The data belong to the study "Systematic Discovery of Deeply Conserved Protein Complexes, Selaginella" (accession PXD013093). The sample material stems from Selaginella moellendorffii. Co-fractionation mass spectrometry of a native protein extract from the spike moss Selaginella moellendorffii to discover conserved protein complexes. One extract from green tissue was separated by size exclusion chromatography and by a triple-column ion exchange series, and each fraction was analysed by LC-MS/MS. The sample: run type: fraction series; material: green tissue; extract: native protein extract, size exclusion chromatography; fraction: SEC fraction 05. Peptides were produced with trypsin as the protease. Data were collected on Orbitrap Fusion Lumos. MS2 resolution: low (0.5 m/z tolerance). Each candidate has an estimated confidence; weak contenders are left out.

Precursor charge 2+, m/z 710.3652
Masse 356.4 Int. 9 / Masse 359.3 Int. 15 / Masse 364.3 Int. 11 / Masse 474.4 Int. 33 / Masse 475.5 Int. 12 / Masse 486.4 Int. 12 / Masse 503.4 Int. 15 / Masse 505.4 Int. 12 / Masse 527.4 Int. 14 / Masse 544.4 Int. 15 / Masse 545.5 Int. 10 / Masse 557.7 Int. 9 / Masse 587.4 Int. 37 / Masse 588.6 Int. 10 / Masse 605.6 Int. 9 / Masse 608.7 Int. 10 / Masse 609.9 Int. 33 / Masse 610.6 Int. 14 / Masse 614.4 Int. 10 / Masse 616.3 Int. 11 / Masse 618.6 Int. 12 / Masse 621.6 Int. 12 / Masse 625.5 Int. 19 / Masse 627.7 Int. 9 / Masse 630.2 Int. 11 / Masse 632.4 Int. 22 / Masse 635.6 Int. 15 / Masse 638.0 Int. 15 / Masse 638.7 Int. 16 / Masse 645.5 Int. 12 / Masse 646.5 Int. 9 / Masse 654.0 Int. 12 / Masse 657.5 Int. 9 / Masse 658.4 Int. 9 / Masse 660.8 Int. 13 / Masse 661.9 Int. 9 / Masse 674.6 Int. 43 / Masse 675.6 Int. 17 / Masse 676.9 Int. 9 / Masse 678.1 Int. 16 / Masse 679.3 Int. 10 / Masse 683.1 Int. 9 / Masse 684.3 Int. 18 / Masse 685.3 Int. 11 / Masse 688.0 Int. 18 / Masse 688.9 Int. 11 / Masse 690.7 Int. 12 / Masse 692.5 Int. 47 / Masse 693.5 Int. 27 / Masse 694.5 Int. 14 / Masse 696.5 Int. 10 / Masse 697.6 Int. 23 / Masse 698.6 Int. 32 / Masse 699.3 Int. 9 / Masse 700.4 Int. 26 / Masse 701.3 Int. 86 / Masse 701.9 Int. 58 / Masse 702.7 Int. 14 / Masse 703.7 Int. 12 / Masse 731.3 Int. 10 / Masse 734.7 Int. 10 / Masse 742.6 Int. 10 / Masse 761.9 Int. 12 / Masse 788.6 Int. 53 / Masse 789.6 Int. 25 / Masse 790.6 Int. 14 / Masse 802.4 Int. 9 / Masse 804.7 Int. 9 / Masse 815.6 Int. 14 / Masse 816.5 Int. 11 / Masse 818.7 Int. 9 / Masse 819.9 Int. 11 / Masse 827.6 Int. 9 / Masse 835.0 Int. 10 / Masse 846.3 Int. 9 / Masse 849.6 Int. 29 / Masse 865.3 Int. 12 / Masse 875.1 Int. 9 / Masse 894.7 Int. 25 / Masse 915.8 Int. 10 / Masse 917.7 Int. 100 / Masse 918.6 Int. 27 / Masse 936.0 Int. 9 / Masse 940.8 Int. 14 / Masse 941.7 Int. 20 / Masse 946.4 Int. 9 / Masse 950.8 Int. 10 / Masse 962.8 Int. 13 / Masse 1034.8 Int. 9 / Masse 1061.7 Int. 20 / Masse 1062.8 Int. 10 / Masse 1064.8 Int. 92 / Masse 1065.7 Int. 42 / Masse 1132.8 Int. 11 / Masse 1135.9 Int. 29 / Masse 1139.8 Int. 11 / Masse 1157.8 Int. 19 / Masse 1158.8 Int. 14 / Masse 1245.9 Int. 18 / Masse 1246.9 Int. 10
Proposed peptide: IGNAFENSIDALR
Confidence: 0.99
Chemical formula: C61H98N18O21
Monoisotopic mass: 1418.7154 Da
Mass error: +0.3 ppm
Matched intensity: 41%
Bond coverage: 10 of 12
Protein: Mitogen-activated protein kinase (MPK2-2, D8RZ17)
Residues: 63-75
Organism: Selaginella moellendorffii
Measured neutral mass: 1418.716 Da
Annotated peaks: 356.4 -> b_4 | 359.3 -> y_3 | 474.4 -> y_4 | 486.4 -> b_5-NH3 | 503.4 -> b_5 | 587.4 -> y_5 | 588.6 -> y_5 13C | 614.4 -> b_6-H2O | 632.4 -> b_6 | 674.6 -> y_6 | 675.6 -> y_6 13C | 701.3 -> prec-H2O++ | 788.6 -> y_7 | 789.6 -> y_7 13C | 815.6 -> b_8-H2O | 917.7 -> y_8 | 918.6 -> y_8 13C | 1061.7 -> b_10 | 1062.8 -> b_10 13C | 1064.8 -> y_9 | 1065.7 -> y_9 13C | 1132.8 -> b_11 | 1135.9 -> y_10 | 1245.9 -> b_12 | 1246.9 -> b_12 13C